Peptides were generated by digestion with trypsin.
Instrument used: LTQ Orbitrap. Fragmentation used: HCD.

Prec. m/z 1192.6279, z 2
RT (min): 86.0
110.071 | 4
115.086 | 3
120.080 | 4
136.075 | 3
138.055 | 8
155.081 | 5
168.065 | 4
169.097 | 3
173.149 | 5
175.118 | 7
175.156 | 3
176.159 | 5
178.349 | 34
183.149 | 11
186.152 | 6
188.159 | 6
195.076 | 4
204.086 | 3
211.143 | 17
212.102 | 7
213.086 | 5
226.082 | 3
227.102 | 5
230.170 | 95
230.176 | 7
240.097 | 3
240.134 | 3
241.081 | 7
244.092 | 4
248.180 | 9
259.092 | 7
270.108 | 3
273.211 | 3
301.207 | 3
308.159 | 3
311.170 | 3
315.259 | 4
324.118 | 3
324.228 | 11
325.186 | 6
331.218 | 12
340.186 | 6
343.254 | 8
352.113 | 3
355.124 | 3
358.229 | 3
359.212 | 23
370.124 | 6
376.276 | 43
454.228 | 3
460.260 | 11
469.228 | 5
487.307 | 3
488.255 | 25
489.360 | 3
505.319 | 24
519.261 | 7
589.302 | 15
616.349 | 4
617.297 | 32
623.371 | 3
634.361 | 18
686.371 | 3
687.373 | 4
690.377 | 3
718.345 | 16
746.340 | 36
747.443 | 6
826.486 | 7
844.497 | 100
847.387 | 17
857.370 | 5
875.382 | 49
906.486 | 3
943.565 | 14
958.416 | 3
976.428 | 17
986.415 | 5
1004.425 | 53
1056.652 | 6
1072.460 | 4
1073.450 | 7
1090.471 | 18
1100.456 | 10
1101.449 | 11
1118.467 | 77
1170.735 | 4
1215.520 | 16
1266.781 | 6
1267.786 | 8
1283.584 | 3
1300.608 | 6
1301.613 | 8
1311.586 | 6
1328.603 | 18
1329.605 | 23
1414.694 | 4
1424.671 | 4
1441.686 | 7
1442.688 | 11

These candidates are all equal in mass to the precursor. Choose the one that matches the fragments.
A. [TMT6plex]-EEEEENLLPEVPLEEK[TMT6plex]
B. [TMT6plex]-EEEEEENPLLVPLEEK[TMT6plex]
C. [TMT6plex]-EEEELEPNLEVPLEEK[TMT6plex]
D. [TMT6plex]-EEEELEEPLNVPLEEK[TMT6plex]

The answer is B, [TMT6plex]-EEEEEENPLLVPLEEK[TMT6plex]. b and y ions matched: 12 for A, 18 for B, 11 for C and 11 for D.

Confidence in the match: 99%
Peak identities: 183.149 [PL-CO internal] | 211.143 [PL internal] | 212.102 [NP internal] | 226.082 [EN-H2O internal] | 230.170 [whole tag] | 241.081 [EE-H2O internal] | 244.092 [EN internal] | 259.092 [EE internal] | 324.228 [PLL internal] | 325.186 [NPL internal] | 331.218 [a1+] | 340.186 [PLE internal] | 359.212 [b1+] | 376.276 [y1+] | 454.228 [ENPL internal] | 460.260 [a2+] | 469.228 [PLEE internal] | 487.307 [y2-H2O+] | 488.255 [b2+] | 505.319 [y2+] | 589.302 [a3+] | 616.349 [y3-H2O+] | 617.297 [b3+] | 634.361 [y3+] | 718.345 [a4+] | 746.340 [b4+] | 747.443 [y4+] | 826.486 [y5-H2O+] | 844.497 [y5+] | 847.387 [a5+] | 857.370 [b5-H2O+] | 875.382 [b5+] | 943.565 [y6+] | 976.428 [a6+] | 986.415 [b6-H2O+] | 1004.425 [b6+] | 1056.652 [y7+] | 1090.471 [a7+] | 1100.456 [b7-H2O+] | 1101.449 [b7-NH3+] | 1118.467 [b7+] | 1215.520 [b8+] | 1266.781 [y9+] | 1267.786 [y9+ isotope] | 1300.608 [a9+] | 1301.613 [a9+ isotope] | 1311.586 [b9-NH3+] | 1328.603 [b9+] | 1329.605 [b9+ isotope] | 1424.671 [b10-NH3+] | 1441.686 [b10+] | 1442.688 [b10+ isotope]